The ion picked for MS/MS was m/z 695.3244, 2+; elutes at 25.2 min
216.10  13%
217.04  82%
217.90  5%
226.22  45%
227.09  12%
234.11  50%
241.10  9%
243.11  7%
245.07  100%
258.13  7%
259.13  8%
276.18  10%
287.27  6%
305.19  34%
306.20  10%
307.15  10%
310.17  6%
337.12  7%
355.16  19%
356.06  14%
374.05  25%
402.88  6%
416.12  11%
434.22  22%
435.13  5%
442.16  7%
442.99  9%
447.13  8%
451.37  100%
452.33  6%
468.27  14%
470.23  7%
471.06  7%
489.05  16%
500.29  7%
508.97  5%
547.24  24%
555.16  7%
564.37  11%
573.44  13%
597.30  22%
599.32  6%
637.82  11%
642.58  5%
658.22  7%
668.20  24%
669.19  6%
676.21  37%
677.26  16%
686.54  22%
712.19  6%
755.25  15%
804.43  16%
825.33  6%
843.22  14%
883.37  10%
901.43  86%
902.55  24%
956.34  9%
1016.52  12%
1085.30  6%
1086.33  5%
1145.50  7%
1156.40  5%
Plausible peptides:
* DEEDPKEIEASK (confidence 99%)
Mods: none
Elemental formula: C57H92N14O26
Calculated mass: 1388.6307 Da
Matched intensity: 71%
Protein's organism: Bacillus subtilis
Precursor neutral mass: 1388.634 Da
Specificity: one end was not made by the enzyme
Order not shown by the fragments: S11-K12
Peak identities: 234.11 y2 | 305.19 y3 | 434.22 y4 | 547.24 y5 | 676.21 y6 | 804.43 y7 | 402.88 y7²⁺ | 901.43 y8 | 451.37 y8²⁺ | 1016.52 y9 | 1145.50 y10 | 573.44 y10²⁺ | 637.82 y11²⁺ | 245.07 b2 | 374.05 b3 | 489.05 b4 | 843.22 b7 | 956.34 b8 | 1085.30 b9 | 1156.40 b10 | 216.10 y2-H2O | 416.12 y4-H2O | 658.22 y6-H2O | 883.37 y8-H2O | 442.16 y8-H2O²⁺ | 564.37 y10-H2O²⁺ | 471.06 b4-H2O | 825.33 b7-H2O | 217.04 a2 | 686.54 p-H2O²⁺ | 435.13 y4 13C | 677.26 y6 13C | 902.55 y8 13C

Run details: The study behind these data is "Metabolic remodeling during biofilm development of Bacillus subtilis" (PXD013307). The sample under study is from Bacillus subtilis subsp. subtilis NCIB 3610 = ATCC 6051 = DSM 10. The sample: strain: NCIB 3610; material: pellicle biofilm cells; time: 28 h. Peptides were generated by digestion with trypsin. Peptides were fragmented with HCD. The fragment scans are low resolution (about ±0.5 m/z).